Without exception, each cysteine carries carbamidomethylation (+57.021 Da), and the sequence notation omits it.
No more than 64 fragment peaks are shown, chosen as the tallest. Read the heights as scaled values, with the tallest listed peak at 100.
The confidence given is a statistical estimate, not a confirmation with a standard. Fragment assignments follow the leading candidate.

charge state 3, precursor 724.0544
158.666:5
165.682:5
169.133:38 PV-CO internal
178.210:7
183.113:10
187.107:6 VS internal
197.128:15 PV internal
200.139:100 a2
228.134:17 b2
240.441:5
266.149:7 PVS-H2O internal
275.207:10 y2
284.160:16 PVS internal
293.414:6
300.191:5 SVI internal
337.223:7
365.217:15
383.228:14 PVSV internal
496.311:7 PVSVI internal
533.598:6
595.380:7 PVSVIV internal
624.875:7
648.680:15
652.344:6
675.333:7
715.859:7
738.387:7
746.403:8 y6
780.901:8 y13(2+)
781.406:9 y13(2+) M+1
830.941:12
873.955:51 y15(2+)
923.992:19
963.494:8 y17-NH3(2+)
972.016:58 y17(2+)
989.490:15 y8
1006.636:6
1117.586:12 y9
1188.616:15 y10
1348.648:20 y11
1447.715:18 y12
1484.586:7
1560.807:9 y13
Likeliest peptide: NIPVSVIVCAKNEEENVKK (secure, 99%)
Mods: only the fixed ones | Chemical formula: C93H160N26O31S | Precursor error: -2.3 ppm | Intensity explained: 75% | Cleavages seen: 10 of 18 | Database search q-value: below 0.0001 | Observed mass: 2169.141 Da | Order not fixed by the main ion series: N1-I2, P3-V4, S5-V6, N12-E13, E14-V17

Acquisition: The sample was taken from Flavobacterium johnsoniae UW101. The study characterises the O-glycoproteome of the gliding Bacteroidota bacterium Flavobacterium johnsoniae, identifying glycosylation sites and the major glycan structure. Cells were fractionated into membrane (cell envelope), soluble and culture fluid fractions. Each fraction was separated by SDS-PAGE into 12 bands and analysed. The sample: strain: UW101; extract: SDS-PAGE gel bands, trypsin digest. The enzyme used for digestion was trypsin. Instrument used: Orbitrap Fusion Lumos.